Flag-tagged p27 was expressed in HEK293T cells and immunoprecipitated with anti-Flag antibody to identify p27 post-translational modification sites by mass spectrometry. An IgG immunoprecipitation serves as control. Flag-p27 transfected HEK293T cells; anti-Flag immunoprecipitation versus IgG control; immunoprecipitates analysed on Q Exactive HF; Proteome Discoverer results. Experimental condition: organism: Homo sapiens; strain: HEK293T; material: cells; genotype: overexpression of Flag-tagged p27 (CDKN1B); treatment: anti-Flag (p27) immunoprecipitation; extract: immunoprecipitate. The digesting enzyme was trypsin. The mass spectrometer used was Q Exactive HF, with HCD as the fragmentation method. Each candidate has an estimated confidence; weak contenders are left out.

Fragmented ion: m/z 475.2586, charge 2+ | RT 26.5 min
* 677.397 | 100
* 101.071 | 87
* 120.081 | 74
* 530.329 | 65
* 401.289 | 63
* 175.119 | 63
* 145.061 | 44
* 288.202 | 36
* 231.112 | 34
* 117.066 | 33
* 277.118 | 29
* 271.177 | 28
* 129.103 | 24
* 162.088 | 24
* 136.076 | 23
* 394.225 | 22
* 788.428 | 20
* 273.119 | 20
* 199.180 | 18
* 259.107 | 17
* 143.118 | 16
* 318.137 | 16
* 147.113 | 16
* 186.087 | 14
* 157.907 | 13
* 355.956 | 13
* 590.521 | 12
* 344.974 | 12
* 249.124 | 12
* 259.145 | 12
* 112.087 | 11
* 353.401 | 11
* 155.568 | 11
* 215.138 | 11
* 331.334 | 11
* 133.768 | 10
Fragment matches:
677.40 → y5
101.07 → Imm-Q
120.08 → Imm-F
530.33 → y4
401.29 → y3
175.12 → y1
145.06 → b2
288.20 → y2
117.07 → a2
277.12 → int(FE)
271.18 → y2-17
394.23 → y6-18^2
788.43 → y6-17
273.12 → b3
259.11 → int(FE-18)
186.09 → int(GQ)
249.12 → int(FE-28)
112.09 → Imm-R-17
Assignment: SGQFEIIR (very strong, 99%)
Mass error: -0.2 ppm
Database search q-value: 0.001
Neutral mass: 948.503 Da
Residues the ladder does not order: S1-G2